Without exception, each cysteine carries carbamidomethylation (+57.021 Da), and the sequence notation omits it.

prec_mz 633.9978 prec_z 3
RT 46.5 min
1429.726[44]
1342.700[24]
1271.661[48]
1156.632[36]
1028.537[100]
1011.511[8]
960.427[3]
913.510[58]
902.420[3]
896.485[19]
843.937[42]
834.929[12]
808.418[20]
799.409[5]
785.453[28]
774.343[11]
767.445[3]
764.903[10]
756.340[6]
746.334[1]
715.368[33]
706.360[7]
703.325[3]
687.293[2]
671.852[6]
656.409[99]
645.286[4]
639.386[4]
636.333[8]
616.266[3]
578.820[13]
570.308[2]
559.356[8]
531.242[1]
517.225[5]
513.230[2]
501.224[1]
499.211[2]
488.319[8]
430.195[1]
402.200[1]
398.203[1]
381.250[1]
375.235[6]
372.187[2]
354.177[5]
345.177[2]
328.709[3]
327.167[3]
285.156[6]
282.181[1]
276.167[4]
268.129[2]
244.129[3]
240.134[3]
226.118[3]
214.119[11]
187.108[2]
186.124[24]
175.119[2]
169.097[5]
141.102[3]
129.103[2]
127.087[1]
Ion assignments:
141.102 int PA-CO
169.097 int PA
175.119 y1
186.124 a2
187.108 int SV
214.119 b2
244.129 int DK
268.129 b3-NH3
276.167 y2
282.181 int PAL
285.156 b3
328.709 y6^2+
345.177 int ASVS
354.177 b4-H2O
372.187 b4
375.235 y3
381.250 int PALV
402.200 int SADK
430.195 int ADKD
488.319 y4
559.356 y5
570.308 y10-NH3^2+
578.820 y10^2+
636.333 y11^2+
639.386 y6-NH3
656.409 y6
671.852 y12^2+
706.360 y13-H2O^2+
715.368 y13^2+
764.903 y14^2+
767.445 y7-H2O
785.453 y7
799.409 y15-H2O^2+
808.418 y15^2+
834.929 y16-H2O^2+
843.937 y16^2+
896.485 y8-NH3
913.510 y8
1011.511 y9-NH3
1028.537 y9
1156.632 y10
1271.661 y11
1342.700 y12
1429.726 y13
Candidates, best first:
1. NVASVSADKDQEPALVTR (0.99)
PTMs: none; Precursor mass error: +0.9 ppm; Explained intensity: 92%; Cleavages seen: 16 of 17; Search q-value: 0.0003; From protein: Glycerol-3-phosphate acyltransferase (CHLRE_06g273250v5, H9CTH0); Protein positions: 30-47; Taxon: Chlamydomonas reinhardtii; Precursor neutral mass: 1898.972 Da

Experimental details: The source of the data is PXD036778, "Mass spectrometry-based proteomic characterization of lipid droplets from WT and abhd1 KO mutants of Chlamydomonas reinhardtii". Source organism: Chlamydomonas reinhardtii. Conditions of this sample: material: isolated lipid droplets; treatment: nitrogen starvation; genotype: wild type. Proteins were digested with trypsin. The measurements were made on Q Exactive HF.